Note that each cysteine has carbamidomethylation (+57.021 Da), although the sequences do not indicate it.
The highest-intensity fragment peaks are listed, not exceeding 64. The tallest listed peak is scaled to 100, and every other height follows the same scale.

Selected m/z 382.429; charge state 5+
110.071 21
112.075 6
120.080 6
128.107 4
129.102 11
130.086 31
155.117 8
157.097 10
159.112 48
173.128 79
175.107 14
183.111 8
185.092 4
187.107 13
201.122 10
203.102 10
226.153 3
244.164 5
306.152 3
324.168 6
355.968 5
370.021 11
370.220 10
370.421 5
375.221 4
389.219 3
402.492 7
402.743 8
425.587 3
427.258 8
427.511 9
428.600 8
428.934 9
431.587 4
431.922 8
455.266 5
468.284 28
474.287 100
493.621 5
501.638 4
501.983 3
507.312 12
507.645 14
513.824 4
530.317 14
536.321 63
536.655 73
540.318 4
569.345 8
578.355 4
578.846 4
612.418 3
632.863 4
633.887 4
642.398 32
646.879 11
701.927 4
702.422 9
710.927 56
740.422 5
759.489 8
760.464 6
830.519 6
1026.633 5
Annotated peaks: Imm-H 110.07, Imm-F 120.08, y1-18 129.10, y1-17 130.09, VS-28 internal 159.11, TV-28 internal 173.13, a2 175.11, TV-18 internal 183.11, b2-18 185.09, VS internal 187.11, TV internal 201.12, b2 203.10, y2-18 226.15, y2 244.16, SVH-18 internal 306.15, SVH internal 324.17, y11(3+) 428.60, y11(3+) iso1 428.93, y12(3+) 474.29, y13(3+) 507.31, y13(3+) iso1 507.65, y9(2+) 513.82, y14(3+) 536.32, y14(3+) iso1 536.66, y15(3+) 569.35, y5 612.42, y11-17(2+) 633.89, y11(2+) 642.40, y12-18(2+) 701.93, y12-17(2+) 702.42, y12(2+) 710.93, y6 759.49, y13(2+) 760.46, y7 830.52, y9 1026.63
Proposed sequence: TTVSVHTRPVAFIRVPK
Assignment confidence: 0.99
Modifications: none
Elemental formula: C87H146N26O22
Explained intensity: 78%
Precursor neutral mass: 1907.109 Da
Order not shown by the fragments: T7-R8, P9-V10, I13-V15, P16-K17

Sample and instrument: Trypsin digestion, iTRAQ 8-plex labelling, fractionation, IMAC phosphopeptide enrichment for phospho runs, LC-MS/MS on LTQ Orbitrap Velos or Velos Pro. Protein digestion was performed with trypsin. Instrument used: LTQ Orbitrap Velos.